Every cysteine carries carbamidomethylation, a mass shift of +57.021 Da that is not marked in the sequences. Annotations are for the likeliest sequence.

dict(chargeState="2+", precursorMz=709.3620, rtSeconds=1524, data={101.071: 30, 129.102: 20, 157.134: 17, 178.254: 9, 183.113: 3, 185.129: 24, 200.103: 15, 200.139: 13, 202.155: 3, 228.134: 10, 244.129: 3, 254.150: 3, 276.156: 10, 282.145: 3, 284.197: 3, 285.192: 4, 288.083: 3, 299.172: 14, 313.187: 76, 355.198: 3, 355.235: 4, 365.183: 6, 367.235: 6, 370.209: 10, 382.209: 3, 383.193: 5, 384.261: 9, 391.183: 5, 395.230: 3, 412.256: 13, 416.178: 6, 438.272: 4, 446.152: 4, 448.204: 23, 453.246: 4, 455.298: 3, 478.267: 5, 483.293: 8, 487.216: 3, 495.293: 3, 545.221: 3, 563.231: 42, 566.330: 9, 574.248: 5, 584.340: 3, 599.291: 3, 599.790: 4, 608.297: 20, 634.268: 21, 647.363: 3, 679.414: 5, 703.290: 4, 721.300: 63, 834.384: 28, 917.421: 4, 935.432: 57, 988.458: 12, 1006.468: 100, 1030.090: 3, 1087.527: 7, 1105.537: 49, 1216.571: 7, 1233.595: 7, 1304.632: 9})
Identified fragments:
  276.156 y2 +KE
  391.183 y3 +D
  448.204 y4 +G
  563.231 y5 +N(deam)
  634.268 y6 +A
  721.300 y7 +S
  834.384 y8 +I
  935.432 y9 +T
  1006.468 y10 +A
  1105.537 y11 +V
  1233.595 y12 +Q
  1304.632 y13 +A
  185.129 b2 +IA
  313.187 b3 +Q
  412.256 b4 +V
  483.293 b5 +A
  584.340 b6 +T
  545.221 y5-H2O
  703.290 y7-H2O
  917.421 y9-H2O
  988.458 y10-H2O
  1087.527 y11-H2O
  1216.571 y12-NH3
  608.297 y12-H2O 2+
  395.230 b4-NH3
  566.330 b6-H2O
  679.414 b7-H2O
  157.134 a2
  285.192 a3
  384.261 a4
  455.298 a5
  200.103 internal AQ
  200.139 internal QV-CO
  228.134 internal QV
  244.129 internal DK
  288.083 internal N(deam)GD
  299.172 internal AQV
  370.209 internal AQVA
  416.178 internal N(deam)GDK
  101.071 imm. Q
Suggested sequence: IAQVATISAN(deam)GDKE
Match probability: 0.99
Calculated mass: 1416.7096 Da
Error: -0.1 ppm
Share of listed intensity explained: 87%
Bond coverage: 12 of 13
Protein match: 60 kDa heat shock protein, mitochondrial (HSPD1, P10809)
Position in protein: 168-181
Species: Homo sapiens
Measured neutral mass: 1416.709 Da
Residues whose order the peaks leave open: K13-E14

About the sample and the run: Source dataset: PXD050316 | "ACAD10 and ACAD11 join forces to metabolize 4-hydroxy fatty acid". This one is from Homo sapiens. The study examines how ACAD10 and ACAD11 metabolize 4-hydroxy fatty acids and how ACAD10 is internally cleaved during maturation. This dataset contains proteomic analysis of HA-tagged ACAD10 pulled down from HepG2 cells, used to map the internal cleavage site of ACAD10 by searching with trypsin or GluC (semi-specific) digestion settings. Experimental condition: material: cell lysate affinity pull-down; extract: anti-HA pull-down. Digestion of the proteins employed Glu-C. Mass spectrometer Orbitrap Fusion Lumos, fragmentation HCD.